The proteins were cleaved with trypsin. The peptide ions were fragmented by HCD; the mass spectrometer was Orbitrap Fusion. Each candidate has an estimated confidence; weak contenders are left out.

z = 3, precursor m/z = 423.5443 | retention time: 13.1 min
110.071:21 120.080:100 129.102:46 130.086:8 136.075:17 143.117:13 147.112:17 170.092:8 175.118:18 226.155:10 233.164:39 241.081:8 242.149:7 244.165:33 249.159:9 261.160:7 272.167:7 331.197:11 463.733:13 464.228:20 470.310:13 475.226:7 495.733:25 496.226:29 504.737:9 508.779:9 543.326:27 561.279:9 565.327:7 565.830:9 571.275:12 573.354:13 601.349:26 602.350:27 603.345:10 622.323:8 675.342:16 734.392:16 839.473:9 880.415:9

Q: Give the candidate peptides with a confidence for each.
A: FLQEEAEKM[+15.9949]K
Confidence: 99%
Not ruled out: none found

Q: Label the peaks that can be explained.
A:
147.112  y1 +K
622.323  y5
880.415  y7 +EE
504.737  y8++ +Q
561.279  y9++ +L
261.160  b2 +FL
129.102  y1-H2O
130.086  y1-NH3
495.733  y8-H2O++
496.226  y8-NH3++
233.164  a2
120.080  imm F